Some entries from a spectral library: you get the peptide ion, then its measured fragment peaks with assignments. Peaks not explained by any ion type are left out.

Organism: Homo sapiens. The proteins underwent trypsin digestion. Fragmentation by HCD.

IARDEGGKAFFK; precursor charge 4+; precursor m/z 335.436
[512.29,0.24] [y4] [472.22,0.12] [int ARDE] [442.25,0.12] [y8^2] [441.25,0.07] [y3] [433.24,0.05] [y8-H2O^2] [409.55,0.63] [y11^3 13C] [409.22,0.59] [y11^3] [377.72,0.13] [y7^2]
[343.17,0.24] [int ARD] [294.18,0.16] [y2] [147.11,0.45] [y1] [130.09,0.40] [y1-NH3] [129.10,1.00] [y1-H2O] [120.08,0.79] [immonium F]
Confidence in the match: 99%

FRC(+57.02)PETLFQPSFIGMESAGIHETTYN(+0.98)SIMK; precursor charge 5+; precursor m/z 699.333
[1224.56,0.17] [y10] [1179.56,0.29] [b9] [1087.50,0.15] [y9] [1065.49,0.11] [y19^2] [1051.50,0.17] [b8] [958.46,0.13] [y8] [935.42,0.48] [y17^2] [926.42,0.12] [y17-H2O^2]
[906.91,0.10] [y16^2] [904.43,0.38] [b7] [876.44,0.08] [a7] [857.41,0.09] [y7] [841.39,0.31] [y15^2] [791.35,0.19] [b6] [776.87,0.44] [y14^2] [773.34,0.11] [b6-H2O]
[756.36,0.13] [y6] [747.35,0.08] [b12-NH3^2] [733.35,0.13] [y13^2] [690.30,0.13] [b5] [673.32,0.10] [b11-H2O^2] [612.78,0.19] [y10^2] [593.30,0.17] [y5] [590.28,0.15] [b9^2]
[526.26,0.12] [b8^2] [478.27,0.23] [y4] [464.21,0.08] [b3] [452.72,0.10] [b7^2] [396.18,0.08] [b6^2] [332.16,0.14] [int PSF] [314.15,0.13] [int PSF-H2O] [278.15,0.16] [y2]
[276.13,0.22] [int FQ] [227.10,0.07] [int PE] [215.14,0.08] [int TL] [201.12,0.08] [int SI] [187.14,0.08] [int TL-CO] [185.09,0.12] [int PS] [167.08,0.11] [int PS-H2O] [147.11,0.20] [y1]
[136.08,0.31] [immonium Y] [130.09,0.08] [y1-NH3] [129.10,0.16] [y1-H2O] [120.08,1.00] [immonium F] [110.07,0.30] [immonium H] [104.05,0.16] [immonium M] [102.06,0.10] [immonium E] [101.07,0.10] [immonium Q]
Confidence in the match: 99%